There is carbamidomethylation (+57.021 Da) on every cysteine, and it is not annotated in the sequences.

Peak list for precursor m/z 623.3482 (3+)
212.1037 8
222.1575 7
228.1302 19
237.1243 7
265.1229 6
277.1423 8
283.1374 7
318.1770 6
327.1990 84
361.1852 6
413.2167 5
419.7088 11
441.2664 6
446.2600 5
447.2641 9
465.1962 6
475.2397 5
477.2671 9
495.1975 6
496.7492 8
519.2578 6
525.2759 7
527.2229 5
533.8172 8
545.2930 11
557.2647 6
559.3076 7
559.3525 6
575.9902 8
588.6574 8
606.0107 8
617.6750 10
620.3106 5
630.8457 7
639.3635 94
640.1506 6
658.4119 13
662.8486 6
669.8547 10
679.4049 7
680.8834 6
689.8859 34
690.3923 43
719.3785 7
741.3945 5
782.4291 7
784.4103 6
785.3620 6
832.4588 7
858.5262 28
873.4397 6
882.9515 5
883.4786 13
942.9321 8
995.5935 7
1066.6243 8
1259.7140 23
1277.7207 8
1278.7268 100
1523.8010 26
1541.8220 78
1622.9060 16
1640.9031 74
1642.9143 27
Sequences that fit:
* NLVYTPNAHTVVIELGK (confidence 0.99)
Mods: none | Calculated monoisotopic mass: 1867.0203 Da | Error: +1.3 ppm | Intensity explained: 64% | Bond coverage: 10 of 16 | From protein: Large ribosomal subunit protein bL25 (rplY, A5FKV4) | Protein positions: 50-66 | Protein's organism: Flavobacterium johnsoniae | Precursor neutral mass: 1867.023 Da | Order taken from the database: N1-L2, P6-N7, T10-V11, E14-K17
Peak identities:
212.1037 8 int. PN
222.1575 7 unknown
228.1302 19 b2
237.1243 7 unknown
265.1229 6 unknown
277.1423 8 unknown
283.1374 7 int. PNA
318.1770 6 unknown
327.1990 84 b3
361.1852 6 unknown
413.2167 5 unknown
419.7088 11 unknown
441.2664 6 int. VVIE
446.2600 5 y4
447.2641 9 unknown
465.1962 6 unknown
475.2397 5 unknown
477.2671 9 int. LVYT
495.1975 6 unknown
496.7492 8 b9-H2O^2+
519.2578 6 unknown
525.2759 7 unknown
527.2229 5 unknown
533.8172 8 y10^2+
545.2930 11 unknown
557.2647 6 unknown
559.3076 7 unknown
559.3525 6 y5
575.9902 8 unknown
588.6574 8 unknown
606.0107 8 unknown
617.6750 10 p-NH3^3+
620.3106 5 int. PNAHTV
630.8457 7 y12-NH3^2+
639.3635 94 y12^2+
640.1506 6 unknown
658.4119 13 y6
662.8486 6 unknown
669.8547 10 unknown
679.4049 7 unknown
680.8834 6 y13-H2O^2+
689.8859 34 y13^2+
690.3923 43 y13^2+ iso1
719.3785 7 unknown
741.3945 5 unknown
782.4291 7 unknown
784.4103 6 b7-H2O
785.3620 6 unknown
832.4588 7 unknown
858.5262 28 y8
873.4397 6 b8
882.9515 5 unknown
883.4786 13 unknown
942.9321 8 unknown
995.5935 7 y9
1066.6243 8 y10
1259.7140 23 y12-H2O
1277.7207 8 y12
1278.7268 100 unknown
1523.8010 26 y14-H2O
1541.8220 78 y14
1622.9060 16 y15-H2O
1640.9031 74 y15
1642.9143 27 unknown

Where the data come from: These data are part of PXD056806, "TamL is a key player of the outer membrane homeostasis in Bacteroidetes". The sample was prepared from Flavobacterium johnsoniae. Conditions of this sample: medium: CYE medium. The protease used was trypsin. Acquisition instrument: timsTOF Pro.